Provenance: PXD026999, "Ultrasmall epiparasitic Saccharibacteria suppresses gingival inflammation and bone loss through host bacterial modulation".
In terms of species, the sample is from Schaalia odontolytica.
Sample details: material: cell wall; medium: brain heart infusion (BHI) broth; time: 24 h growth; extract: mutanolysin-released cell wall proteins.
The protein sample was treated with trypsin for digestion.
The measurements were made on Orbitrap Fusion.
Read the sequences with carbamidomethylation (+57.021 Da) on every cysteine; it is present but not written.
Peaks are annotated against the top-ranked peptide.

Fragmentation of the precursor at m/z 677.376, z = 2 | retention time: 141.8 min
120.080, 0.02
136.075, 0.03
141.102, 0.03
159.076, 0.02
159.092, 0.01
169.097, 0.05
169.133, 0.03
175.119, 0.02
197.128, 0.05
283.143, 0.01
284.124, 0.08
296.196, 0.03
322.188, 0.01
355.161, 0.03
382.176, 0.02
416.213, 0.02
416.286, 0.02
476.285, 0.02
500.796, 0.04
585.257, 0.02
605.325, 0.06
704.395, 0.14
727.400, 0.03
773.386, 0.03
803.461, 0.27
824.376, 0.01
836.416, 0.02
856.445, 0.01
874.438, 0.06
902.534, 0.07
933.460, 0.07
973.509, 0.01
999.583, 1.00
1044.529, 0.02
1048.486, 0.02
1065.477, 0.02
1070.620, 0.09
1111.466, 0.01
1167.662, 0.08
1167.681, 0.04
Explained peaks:
mz,ion
175.119,y1
476.285,y4
605.325,y5
704.395,y6
803.461,y7
902.534,y8
999.583,y9
1070.620,y10
1167.681,y11
284.124,b3
355.161,b4
159.076,a2
141.102,internal AP-CO
169.097,internal AP
169.133,internal PV-CO
197.128,internal PV
296.196,internal PVV
Putative peptide: DAPAPVVVETVTR, very high
Molecular formula: C59H100N16O20
Cleavages seen: 9 of 12
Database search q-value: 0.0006
Observed mass: 1352.737 Da
Termini: one end was not made by the enzyme